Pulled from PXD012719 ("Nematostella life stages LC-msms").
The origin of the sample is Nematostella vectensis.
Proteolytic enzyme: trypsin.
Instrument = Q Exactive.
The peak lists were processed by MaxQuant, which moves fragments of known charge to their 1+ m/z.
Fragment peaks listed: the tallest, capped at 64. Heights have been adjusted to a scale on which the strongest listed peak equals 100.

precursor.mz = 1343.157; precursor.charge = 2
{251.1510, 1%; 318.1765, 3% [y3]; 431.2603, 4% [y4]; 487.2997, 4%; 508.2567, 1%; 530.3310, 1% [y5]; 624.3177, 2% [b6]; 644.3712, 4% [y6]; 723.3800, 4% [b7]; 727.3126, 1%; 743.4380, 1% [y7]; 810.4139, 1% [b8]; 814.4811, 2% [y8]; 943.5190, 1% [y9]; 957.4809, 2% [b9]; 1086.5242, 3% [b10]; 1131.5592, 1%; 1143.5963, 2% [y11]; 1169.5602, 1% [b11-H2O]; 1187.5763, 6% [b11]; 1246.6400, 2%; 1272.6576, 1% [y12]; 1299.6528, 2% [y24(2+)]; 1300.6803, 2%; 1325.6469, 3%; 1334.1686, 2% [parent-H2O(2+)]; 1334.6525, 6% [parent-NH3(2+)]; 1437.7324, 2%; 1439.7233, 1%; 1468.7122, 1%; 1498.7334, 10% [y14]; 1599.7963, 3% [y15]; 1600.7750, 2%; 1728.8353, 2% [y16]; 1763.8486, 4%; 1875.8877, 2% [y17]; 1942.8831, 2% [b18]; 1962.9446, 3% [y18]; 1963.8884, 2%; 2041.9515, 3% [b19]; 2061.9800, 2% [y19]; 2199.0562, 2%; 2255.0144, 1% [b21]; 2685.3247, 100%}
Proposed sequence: SKGFGFVSFETPEEAEEAVNVLNGK, probability 0.99
Cleavages seen: 16 of 24
Species: Nematostella vectensis
Order not shown by the fragments: K2-F6, P12-E13, A15-E16, N23-K25